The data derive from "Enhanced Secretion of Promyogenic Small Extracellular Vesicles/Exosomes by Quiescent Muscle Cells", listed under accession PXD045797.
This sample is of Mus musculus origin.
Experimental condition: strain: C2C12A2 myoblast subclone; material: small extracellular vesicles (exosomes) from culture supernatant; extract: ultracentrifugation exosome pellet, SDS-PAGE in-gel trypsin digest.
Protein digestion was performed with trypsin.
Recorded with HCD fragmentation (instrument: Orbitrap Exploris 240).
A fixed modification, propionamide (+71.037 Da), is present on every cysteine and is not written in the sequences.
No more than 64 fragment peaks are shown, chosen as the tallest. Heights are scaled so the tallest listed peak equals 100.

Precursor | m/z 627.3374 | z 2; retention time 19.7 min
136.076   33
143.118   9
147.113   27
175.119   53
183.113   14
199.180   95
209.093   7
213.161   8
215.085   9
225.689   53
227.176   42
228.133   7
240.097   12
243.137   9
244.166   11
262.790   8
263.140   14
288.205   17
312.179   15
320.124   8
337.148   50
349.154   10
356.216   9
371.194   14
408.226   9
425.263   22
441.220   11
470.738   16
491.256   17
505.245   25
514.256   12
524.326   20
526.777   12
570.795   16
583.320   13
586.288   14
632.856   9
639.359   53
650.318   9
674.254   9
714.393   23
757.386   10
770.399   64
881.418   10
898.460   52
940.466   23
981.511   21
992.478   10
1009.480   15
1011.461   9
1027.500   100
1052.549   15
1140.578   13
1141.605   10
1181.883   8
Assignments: 175.119 y1 +R, 312.179 y2 +H, 425.263 y3 +I, 524.326 y4 +V, 639.359 y5 +D, 770.399 y6 +M, 898.460 y7 +Q, 1027.500 y8 +E, 514.256 y8^2, 1140.578 y9 +L, 570.795 y9^2, 227.176 b2 +IL, 356.216 b3 +E, 441.220 y7-NH3^2, 1009.480 y8-H2O, 505.245 y8-H2O^2, 199.180 a2, 213.161 int(VI), 371.194 int(LEQ)
Top hit: ILEQMDVIHR (prob. 99%)
Mods: none
Calculated monoisotopic mass: 1252.6598 Da
Precursor mass error: +0.4 ppm
Matched intensity: 54%
Bonds covered: 9 of 9
Measured neutral mass: 1252.660 Da